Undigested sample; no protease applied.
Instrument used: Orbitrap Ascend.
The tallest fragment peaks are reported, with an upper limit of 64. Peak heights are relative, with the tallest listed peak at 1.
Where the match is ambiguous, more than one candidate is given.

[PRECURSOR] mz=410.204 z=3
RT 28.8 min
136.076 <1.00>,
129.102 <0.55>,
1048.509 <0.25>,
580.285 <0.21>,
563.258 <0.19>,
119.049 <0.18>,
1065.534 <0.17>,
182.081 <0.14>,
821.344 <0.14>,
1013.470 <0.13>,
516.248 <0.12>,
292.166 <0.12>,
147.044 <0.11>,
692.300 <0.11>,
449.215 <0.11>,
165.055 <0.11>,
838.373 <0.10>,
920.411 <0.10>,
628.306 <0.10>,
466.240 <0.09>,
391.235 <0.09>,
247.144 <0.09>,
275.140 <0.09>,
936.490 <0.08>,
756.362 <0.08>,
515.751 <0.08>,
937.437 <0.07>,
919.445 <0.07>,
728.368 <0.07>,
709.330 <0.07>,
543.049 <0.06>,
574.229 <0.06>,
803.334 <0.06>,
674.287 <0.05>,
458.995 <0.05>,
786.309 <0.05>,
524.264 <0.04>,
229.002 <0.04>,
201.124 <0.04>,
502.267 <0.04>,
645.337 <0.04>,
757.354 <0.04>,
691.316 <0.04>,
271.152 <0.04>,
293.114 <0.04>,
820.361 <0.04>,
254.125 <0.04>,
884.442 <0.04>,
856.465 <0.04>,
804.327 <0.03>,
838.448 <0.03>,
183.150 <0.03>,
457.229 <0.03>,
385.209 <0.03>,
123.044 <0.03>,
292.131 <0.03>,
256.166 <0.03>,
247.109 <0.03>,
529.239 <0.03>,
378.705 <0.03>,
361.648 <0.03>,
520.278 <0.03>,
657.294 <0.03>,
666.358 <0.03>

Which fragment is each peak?
ion	m/z
y1	182.081
y3	466.240
y4	580.285
y5	709.330
y6	838.373
y7	937.437
y8	1065.534
b2	292.166
b3	391.235
b4	520.278
b8²⁺	524.264
y2-H2O	292.131
y2-NH3	293.114
y3-NH3	449.215
y4-NH3	563.258
y5-H2O	691.316
y5-NH3	692.300
y6-H2O	820.361
y6-NH3	821.344
y7-NH3	920.411
y8-NH3	1048.509
b2-NH3	275.140
b4-H2O	502.267
b8-NH3²⁺	515.751
int. NR	271.152
int. EENR	529.239
Y immonium	136.076

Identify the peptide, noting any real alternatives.
YKVEENRQY
Estimated probability: 99%

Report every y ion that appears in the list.
y1, y3, y4, y5, y6, y7 and y8.

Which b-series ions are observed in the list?
b2, b3, b4 and b8.

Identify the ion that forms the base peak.
That's Y immonium at m/z 136.076, in other words the immonium ion of tyrosine.

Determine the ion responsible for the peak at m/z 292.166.
At m/z 292.166 the ion is b2, which denotes the first 2 residues (YK), charge 1+.